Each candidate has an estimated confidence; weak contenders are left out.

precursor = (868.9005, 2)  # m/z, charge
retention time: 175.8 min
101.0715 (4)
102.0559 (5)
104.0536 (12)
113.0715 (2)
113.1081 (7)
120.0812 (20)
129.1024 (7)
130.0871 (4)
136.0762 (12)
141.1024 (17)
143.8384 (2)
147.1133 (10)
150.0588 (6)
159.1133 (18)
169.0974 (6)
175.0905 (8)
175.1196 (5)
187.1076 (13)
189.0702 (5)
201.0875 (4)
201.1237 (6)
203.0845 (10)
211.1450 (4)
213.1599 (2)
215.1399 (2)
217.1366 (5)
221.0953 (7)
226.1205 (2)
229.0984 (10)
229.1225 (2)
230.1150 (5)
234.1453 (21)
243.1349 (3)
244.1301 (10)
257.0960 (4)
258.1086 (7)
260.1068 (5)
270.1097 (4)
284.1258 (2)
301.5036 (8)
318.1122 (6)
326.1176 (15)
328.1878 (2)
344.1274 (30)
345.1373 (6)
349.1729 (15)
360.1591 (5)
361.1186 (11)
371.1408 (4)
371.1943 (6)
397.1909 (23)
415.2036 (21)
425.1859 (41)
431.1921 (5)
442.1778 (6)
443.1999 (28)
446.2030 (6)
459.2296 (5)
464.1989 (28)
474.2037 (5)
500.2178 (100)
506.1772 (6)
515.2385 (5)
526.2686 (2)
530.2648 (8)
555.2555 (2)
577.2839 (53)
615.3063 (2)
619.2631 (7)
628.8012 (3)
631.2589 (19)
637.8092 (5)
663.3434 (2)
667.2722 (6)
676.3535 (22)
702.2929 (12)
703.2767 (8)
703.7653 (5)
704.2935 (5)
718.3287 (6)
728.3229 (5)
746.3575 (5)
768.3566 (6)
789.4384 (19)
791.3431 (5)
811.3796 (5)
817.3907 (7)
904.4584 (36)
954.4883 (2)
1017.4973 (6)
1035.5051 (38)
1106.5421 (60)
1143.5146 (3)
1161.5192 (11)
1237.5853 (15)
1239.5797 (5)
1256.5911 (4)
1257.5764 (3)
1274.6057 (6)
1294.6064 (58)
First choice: C(pyrocam)ISVGMAMDLVLDDSK
Reliability: 75%
Next best: anything else - 25%
Peak assignments: 500.2178 b5, 1106.5421 y10, 1294.6064 y12, 577.2839 y5, 425.1859 b4-H2O, 1035.5051 y9, 904.4584 y8, 344.1274 b3, 464.1989 y4, 443.1999 b4, 676.3535 y6, 234.1453 y2, 415.2036 a4, 789.4384 y7, 631.2589 b6, 159.1133 internal SV-CO, 326.1176 b3-H2O, 349.1729 y3, 1237.5853 y11, 187.1076 internal SV, 702.2929 b7, 104.0536 imm. M, 244.1301 internal SVG, 147.1133 y1, 229.0984 a2, 203.0845 internal MA, 175.0905 internal MA-CO, 129.1024 y1-H2O, 169.0974 internal SV-H2O, 201.1237 internal IS, 318.1122 internal AMD, 1017.4973 y9-H2O, 360.1591 internal MDL, 189.0702 internal GM, 459.2296 internal MDLV, 260.1068 internal GMA, 257.0960 b2, 130.0871 y1-NH3, 328.1878 internal DLV, 213.1599 internal LV, 226.1205 internal SVG-H2O

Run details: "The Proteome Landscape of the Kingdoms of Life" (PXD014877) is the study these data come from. Recorded for this sample: organism: Gallus gallus; fraction: high-pH fraction 7. Cleavage enzyme: trypsin. The peptide ions were fragmented by HCD; the mass spectrometer was Q Exactive.